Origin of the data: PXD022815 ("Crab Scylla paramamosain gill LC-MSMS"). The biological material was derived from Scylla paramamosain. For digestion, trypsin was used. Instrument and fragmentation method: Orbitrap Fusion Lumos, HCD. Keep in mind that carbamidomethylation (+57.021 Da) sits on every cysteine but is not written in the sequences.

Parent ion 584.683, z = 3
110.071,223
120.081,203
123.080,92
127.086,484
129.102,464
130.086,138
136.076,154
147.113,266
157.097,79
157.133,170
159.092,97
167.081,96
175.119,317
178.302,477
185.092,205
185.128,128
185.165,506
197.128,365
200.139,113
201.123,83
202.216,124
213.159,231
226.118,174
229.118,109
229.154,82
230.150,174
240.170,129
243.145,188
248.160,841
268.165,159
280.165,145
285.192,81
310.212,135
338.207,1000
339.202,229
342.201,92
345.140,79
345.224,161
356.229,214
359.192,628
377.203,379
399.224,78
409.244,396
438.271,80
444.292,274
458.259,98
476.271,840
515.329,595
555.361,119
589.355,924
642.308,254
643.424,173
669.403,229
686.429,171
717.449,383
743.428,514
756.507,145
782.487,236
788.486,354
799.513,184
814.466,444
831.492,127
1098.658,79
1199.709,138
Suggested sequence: unknown
Neutral mass: 1751.027 Da